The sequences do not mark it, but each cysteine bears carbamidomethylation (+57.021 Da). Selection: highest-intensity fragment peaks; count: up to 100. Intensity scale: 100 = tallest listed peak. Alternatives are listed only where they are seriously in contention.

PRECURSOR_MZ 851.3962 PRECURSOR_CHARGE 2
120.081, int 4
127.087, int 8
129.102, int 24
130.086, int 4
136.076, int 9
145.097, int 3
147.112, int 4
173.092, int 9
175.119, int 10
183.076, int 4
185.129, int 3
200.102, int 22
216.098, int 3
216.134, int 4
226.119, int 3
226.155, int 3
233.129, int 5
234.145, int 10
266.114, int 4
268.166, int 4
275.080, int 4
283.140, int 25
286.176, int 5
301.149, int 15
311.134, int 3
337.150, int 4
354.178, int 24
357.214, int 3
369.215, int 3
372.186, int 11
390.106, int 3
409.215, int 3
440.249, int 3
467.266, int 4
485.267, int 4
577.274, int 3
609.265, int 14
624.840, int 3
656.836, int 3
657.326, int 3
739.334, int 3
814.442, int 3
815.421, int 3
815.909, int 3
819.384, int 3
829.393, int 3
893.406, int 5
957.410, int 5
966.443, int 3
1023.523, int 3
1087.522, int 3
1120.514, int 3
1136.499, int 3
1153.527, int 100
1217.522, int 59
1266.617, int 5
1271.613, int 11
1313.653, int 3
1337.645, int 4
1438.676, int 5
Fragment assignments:
y(1)	175.119
y(3)	409.215
y(6)	739.334
y(8)	957.410
y(10)	1217.522
y(10)^2	609.265
b(2)	200.102
b(3)	301.149
b(4)	372.186
b(5)	485.267
y(8)-64	893.406
y(10)-64	1153.527
y(12)-64	1337.645
b(2)-17	183.076
b(3)-18	283.140
b(4)-18	354.178
int(TA-28)	145.097
int(TA)	173.092
int(AL)	185.129
int(TAL-18)	268.166
int(TAL)	286.176
F immonium	120.081
Y immonium	136.076
Best hit: AQTALPYAM(ox)NSEFSR
Conf.: 99%
Mods: oxidation on M9; Elemental formula: C73H112N20O25S; Matched intensity: 68%; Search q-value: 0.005; Organism: Dreissena polymorpha; Residues whose order the peaks leave open: A1-Q2, P6-Y7, A8-M9, N10-E12, F13-S14

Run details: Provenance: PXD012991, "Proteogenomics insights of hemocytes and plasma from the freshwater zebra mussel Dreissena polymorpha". The analysed material came from Dreissena polymorpha. Protease for the digest: trypsin. MS/MS acquired on Q Exactive.